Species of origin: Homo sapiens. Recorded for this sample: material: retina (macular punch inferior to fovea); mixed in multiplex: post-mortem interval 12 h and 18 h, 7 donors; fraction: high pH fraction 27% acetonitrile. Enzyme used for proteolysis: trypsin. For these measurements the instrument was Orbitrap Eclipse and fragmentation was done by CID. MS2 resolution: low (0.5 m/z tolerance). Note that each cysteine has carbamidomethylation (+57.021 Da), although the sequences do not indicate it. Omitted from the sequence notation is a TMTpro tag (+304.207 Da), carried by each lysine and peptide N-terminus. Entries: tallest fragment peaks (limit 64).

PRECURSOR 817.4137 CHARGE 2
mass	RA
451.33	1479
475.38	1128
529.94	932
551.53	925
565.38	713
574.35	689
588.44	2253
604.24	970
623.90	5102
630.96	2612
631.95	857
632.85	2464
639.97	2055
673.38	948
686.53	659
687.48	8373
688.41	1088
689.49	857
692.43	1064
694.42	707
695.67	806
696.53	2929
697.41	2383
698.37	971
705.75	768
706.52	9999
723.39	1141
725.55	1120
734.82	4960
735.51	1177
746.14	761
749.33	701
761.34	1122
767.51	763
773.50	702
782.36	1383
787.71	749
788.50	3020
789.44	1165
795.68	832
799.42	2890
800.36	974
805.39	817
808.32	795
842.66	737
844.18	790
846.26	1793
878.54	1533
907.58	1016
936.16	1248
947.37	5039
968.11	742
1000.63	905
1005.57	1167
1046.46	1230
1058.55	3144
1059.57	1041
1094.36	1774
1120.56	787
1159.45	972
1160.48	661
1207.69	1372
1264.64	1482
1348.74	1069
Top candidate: AVLVTGCDSGFGF
Match probability: 99%
Theoretical neutral mass: 1632.8142 Da
Error: -0.8 ppm
Bond coverage: 8 of 12
Taxon: Homo sapiens
Cleavage: one end was not made by the enzyme
Fragment ions: 475.38 -> b2, 588.44 -> b3, 687.48 -> b4, 688.41 -> b4 13C, 788.50 -> b5, 808.32 -> precursor-H2O^2, 846.26 -> y8, 947.37 -> y9, 1005.57 -> b7, 1046.46 -> y10, 1120.56 -> b8, 1159.45 -> y11, 1160.48 -> y11 13C, 1207.69 -> b9, 1264.64 -> b10